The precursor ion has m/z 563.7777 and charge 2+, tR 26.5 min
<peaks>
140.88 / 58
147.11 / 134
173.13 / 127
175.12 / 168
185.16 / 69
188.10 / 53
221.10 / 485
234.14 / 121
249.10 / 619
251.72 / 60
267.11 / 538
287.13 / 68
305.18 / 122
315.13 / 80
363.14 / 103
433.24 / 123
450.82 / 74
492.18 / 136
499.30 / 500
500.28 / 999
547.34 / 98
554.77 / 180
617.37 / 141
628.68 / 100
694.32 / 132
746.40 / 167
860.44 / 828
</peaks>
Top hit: EHNEAIQASK
Assignment confidence: 0.99
Modified residues: none | Bonds covered: 7 of 9
Fragment assignments:
ion	m/z
y1	147.11
y2	234.14
b2-H2O	249.10
b2	267.11
QAS internal	287.13
y3	305.18
NEA internal	315.13
b3-H2O	363.14
y4	433.24
b4-H2O	492.18
precursor-H2O++	554.77
y6	617.37
b6	694.32
y7	746.40
y8	860.44

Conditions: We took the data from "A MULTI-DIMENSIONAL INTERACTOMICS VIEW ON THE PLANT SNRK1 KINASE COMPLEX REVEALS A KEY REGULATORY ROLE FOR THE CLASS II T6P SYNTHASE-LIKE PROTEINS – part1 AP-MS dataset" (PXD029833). Derived from Arabidopsis thaliana. The sample was digested using trypsin.